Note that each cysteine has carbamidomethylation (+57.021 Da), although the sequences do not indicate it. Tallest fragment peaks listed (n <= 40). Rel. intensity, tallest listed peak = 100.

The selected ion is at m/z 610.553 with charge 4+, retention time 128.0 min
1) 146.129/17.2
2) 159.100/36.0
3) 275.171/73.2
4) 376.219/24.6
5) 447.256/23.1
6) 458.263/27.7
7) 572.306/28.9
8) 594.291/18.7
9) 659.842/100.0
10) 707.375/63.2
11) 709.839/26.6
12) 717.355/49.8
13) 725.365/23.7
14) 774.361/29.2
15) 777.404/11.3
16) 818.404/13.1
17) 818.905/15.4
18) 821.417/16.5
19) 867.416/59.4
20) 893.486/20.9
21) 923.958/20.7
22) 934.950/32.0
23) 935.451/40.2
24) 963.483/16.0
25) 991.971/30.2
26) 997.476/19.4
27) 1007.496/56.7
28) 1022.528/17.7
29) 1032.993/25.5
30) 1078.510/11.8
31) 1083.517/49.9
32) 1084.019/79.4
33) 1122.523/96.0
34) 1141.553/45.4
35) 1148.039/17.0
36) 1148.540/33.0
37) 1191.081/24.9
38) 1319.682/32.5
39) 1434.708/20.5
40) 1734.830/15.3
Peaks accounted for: 159.10 [z1 +R] | 458.26 [z3 +WI] | 572.31 [z4 +N] | 893.49 [z7 +AIH] | 1022.53 [z8 +E] | 659.84 [z11^2+ +QPA] | 717.36 [z12^2+ +D] | 867.42 [z14^2+ +NW] | 923.96 [z15^2+ +I] | 997.48 [z16^2+ +M(+15.99)] | 1032.99 [z17^2+ +A] | 1083.52 [z18^2+ +T] | 1148.04 [z19^2+ +E] | 146.13 [c1 +K] | 275.17 [c2 +E] | 376.22 [c3 +T] | 447.26 [c4 +A] | 594.29 [c5 +M(+15.99)] | 707.38 [c6 +I] | 821.42 [c7 +N] | 1007.50 [c8 +W] | 1122.52 [c9 +D] | 709.84 [c12^2+ +QPA] | 774.36 [c13^2+ +E] | 934.95 [c16^2+ +AIH] | 991.97 [c17^2+ +N] | 1141.55 [c19^2+ +WI] | 1319.68 [z11+H] | 1434.71 [z12+H] | 1734.83 [z14+H] | 935.45 [c16^2+ 13C] | 1084.02 [z18^2+ 13C] | 1148.54 [z19^2+ 13C]
Proposed peptides:
  KETAM(+15.99)INWDQPAEAIHNWIR: high
Molecular formula: C108H163N31O32S | Bonds covered: 14 of 19 | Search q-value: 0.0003 | Residues the ladder does not order: Q10-A12, A14-H16, W18-I19

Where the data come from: Organism: Mus musculus. Synaptosomes cross-linked with 1 mM DSSO, urea denaturation, DTT/iodoacetamide, Lys-C and trypsin digestion, C18 desalting, SCX fractionation; C18 reversed-phase LC, Orbitrap Fusion CID-MS2-MS3-ETD-MS2. Conditions of this sample: material: hippocampal synaptosomes; treatment: DSSO cross-linking. The enzyme used for digestion was trypsin. Which instrument and fragmentation? LTQ Orbitrap and ETD.